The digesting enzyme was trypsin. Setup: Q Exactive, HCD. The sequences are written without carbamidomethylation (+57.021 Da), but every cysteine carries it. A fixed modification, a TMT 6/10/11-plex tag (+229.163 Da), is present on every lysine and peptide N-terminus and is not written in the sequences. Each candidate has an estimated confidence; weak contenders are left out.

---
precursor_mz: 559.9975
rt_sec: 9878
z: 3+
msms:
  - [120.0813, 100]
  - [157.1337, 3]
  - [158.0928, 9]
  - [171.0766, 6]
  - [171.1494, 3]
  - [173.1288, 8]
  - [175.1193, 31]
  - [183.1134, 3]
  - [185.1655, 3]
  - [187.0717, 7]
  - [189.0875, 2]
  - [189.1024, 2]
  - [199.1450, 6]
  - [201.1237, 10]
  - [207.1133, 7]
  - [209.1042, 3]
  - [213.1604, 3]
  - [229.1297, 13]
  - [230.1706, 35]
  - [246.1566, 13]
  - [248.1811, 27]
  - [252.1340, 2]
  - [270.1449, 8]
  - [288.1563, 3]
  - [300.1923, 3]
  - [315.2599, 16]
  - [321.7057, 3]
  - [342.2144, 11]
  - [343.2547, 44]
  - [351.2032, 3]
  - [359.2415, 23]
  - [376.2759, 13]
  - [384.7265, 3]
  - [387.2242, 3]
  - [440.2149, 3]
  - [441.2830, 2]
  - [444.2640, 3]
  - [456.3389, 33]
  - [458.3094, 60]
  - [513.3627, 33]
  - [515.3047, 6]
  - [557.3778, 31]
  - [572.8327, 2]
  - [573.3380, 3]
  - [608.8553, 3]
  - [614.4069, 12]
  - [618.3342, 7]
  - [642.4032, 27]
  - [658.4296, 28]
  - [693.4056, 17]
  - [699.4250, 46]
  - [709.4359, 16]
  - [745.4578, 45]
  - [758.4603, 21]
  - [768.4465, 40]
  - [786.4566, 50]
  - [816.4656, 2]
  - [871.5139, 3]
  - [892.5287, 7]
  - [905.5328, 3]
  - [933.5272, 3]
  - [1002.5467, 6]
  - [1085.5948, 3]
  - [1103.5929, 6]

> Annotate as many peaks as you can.
175.12 y1+ +R, 246.16 y2+ +A, 359.24 y3+ +L, 458.31 y4+ +V, 557.38 y5+ +V, 658.43 y6+ +T, 745.46 y7+ +S, 892.53 y8+ +F, 343.25 b1+ +I, 456.34 b2+ +L, 513.36 b3+ +G, 642.40 b4+ +E, 699.43 b5+ +G, 786.46 b6+ +S, 933.53 b7+ +F, 158.09 y1-NH3+, 229.13 y2-NH3+, 342.21 y3-NH3+, 441.28 y4-NH3+, 768.45 b6-H2O+, 1002.55 b8-H2O+, 1103.59 b9-H2O+, 315.26 a1+, 614.41 a4+, 758.46 a6+, 905.53 a7+, 171.08 internal-ST-H2O, 171.15 internal-VV-CO, 173.13 internal-TV-CO, 183.11 internal-TV-H2O, 185.17 internal-VL-CO, 187.07 internal-GE, 189.09 internal-ST, 199.15 internal-VV, 201.12 internal-TV, 213.16 internal-VL, 270.14 internal-STV-H2O, 288.16 internal-STV, 300.19 internal-TVV, 387.22 internal-STVV, 120.08 immonium F, 230.17 whole tag

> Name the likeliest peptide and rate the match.
ILGEGSFSTVVLAR
Confidence: 99%

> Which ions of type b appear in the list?
b1, b2, b3, b4, b5, b6 and b7.

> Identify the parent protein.
3-phosphoinositide-dependent protein kinase 1 (PDPK1, O15530), residues 87 to 100; the same sequence is also encoded elsewhere (other genes: 1).